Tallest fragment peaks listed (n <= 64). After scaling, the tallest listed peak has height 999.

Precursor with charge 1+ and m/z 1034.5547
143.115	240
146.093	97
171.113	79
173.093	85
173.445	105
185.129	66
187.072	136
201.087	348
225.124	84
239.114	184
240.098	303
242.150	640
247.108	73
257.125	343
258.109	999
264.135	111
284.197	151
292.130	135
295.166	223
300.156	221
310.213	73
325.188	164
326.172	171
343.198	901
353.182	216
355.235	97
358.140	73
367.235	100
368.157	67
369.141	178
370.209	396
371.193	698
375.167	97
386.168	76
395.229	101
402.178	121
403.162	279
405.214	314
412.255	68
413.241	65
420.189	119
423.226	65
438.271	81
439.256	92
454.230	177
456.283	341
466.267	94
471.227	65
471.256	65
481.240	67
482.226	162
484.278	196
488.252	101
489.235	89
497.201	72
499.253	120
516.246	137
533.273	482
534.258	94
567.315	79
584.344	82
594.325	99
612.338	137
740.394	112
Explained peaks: 295.17 is y2, 423.23 is y3, 201.09 is b2, 258.11 is b3, 371.19 is b4, 484.28 is b5, 612.34 is b6, 740.39 is b7, 405.21 is y3-H2O, 533.27 is y4-H2O, 534.26 is y4-NH3, 353.18 is b4-H2O, 466.27 is b5-H2O, 594.33 is b6-H2O, 173.09 is a2, 343.20 is a4, 456.28 is a5, 584.34 is a6, 284.20 is int GIL, 300.16 is int EGI, 355.24 is int ILQ, 370.21 is int LQQ, 412.26 is int GILQ, 413.24 is int EGIL, 420.19 is int QQY
Match: AEGILQQYI (more likely than not); alternatively LQELQQYI (less likely)
Different peptides fit this precursor.

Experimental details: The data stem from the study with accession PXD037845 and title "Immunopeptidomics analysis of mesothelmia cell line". The material is from Homo sapiens. Peptides analyzed as is, no protease digest. The instrument used was Orbitrap Fusion.